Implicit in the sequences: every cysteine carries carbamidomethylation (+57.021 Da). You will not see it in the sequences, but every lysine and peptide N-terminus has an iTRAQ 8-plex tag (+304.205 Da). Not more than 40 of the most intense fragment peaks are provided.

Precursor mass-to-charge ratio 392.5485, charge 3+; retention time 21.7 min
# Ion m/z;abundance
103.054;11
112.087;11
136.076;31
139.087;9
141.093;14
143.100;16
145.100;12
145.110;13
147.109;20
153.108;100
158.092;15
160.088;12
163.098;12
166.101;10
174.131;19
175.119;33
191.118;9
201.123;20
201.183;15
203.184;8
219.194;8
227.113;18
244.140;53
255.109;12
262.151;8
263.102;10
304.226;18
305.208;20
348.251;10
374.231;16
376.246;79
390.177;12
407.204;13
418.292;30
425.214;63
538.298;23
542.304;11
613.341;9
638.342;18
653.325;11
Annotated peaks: 175.12 y1; 262.15 y2; 425.21 y3; 538.30 y4; 653.33 y5; 376.25 b1; 638.34 b3; 158.09 y1-17; 244.14 y2-18; 407.20 y3-18; 348.25 a1; 263.10 int(FD); 112.09 Imm-R-17; 136.08 Imm-Y
Best match: AFDIYSR - 0.99
Chemical formula: C47[13C]7H82N13[15N]O15
Theoretical neutral mass: 1174.6289 Da
Error: -4.5 ppm
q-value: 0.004
Source protein: ATP-dependent Clp protease proteolytic subunit (clpP, B0JL95)
Position in protein: 45-51
Species: Microcystis aeruginosa
Precursor neutral mass: 1174.624 Da
Residues the ladder does not order: none

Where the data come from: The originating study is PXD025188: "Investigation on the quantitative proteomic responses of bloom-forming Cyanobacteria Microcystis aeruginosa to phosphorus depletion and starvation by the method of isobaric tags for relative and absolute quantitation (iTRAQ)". The sample was taken from Microcystis aeruginosa. Conditions of this sample: strain: FACHB-905; material: cells; medium: BG-11 with varied phosphorus; time: 7 days; mixed conditions: phosphorus 5.4 mg/L (2 replicates), 0.054 mg/L (3 replicates), 0 mg/L (3 replicates); fraction: SCX fraction 6. Enzyme: trypsin. Fragmentation by HCD; spectra measured on Q Exactive HF.